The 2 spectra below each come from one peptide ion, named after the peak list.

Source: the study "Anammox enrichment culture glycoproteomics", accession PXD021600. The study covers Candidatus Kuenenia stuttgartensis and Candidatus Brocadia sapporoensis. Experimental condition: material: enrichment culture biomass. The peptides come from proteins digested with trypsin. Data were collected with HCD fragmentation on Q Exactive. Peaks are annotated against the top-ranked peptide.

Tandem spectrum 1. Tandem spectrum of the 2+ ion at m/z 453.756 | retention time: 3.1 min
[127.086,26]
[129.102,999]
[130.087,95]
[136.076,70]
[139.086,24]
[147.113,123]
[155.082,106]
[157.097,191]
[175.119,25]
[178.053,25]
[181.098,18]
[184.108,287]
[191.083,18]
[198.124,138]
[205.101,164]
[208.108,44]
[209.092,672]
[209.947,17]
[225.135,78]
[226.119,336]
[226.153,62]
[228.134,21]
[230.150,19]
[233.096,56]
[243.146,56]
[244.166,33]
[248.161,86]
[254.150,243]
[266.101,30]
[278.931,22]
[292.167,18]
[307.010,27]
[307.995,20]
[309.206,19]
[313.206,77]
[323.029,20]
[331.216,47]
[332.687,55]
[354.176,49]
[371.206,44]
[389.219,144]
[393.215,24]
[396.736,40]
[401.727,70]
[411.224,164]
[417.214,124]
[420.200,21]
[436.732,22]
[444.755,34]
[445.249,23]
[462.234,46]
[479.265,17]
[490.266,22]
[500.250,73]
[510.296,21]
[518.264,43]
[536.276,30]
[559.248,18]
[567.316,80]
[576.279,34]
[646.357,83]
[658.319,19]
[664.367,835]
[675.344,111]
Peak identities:
147.113: y(1) +K
248.161: y(2) +T
411.224: y(3) +Y
510.296: y(4) +V
567.316: y(5) +G
664.367: y(6) +P
332.687: y(6)^2
396.736: y(7)^2 +K
243.146: b(2) +NK
129.102: y(1)-18
130.087: y(1)-17
230.150: y(2)-18
393.215: y(3)-18
646.357: y(6)-18
225.135: b(2)-18
226.119: b(2)-17
479.265: b(5)-17
444.755: p-18^2
445.249: p-17^2
254.150: int(PGV)
417.214: int(PGVY)
518.264: int(PGVYT)
136.076: immonium Y
Candidates:
1. NKPGVYTK: 0.99
Elemental formula: C41H67N11O12
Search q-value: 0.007

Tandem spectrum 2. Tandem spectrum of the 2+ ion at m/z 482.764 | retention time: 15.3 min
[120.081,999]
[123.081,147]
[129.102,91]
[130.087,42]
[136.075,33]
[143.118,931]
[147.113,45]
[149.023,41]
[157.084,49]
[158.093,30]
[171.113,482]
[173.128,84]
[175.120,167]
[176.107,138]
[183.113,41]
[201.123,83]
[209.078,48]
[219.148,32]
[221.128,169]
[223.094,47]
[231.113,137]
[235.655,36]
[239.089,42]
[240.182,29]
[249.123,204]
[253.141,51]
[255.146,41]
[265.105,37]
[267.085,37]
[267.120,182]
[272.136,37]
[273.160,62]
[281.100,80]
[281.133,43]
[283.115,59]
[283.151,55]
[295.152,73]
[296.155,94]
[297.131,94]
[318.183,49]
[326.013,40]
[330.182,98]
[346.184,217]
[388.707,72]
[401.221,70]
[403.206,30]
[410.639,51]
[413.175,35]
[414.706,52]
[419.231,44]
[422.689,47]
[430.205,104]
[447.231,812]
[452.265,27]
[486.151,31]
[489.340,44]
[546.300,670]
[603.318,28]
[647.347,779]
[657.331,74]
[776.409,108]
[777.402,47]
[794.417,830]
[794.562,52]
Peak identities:
175.120: y(1) +R
346.184: y(3) +GN
447.231: y(4) +T
546.300: y(5) +V
647.347: y(6) +T
794.417: y(7) +F
171.113: b(2) +AV
318.183: b(3) +F
419.231: b(4) +T
158.093: y(1)-17
272.136: y(2)-17
430.205: y(4)-17
776.409: y(7)-18
388.707: y(7)-18^2
401.221: b(4)-18
143.118: a(2)
173.128: int(TV-28)
183.113: int(TV-18)
201.123: int(TV)
221.128: int(FT-28)
231.113: int(FT-18)
249.123: int(FT)
120.081: immonium F
Candidates:
1. AVFTVTGNR: 0.95
Elemental formula: C42H69N13O13
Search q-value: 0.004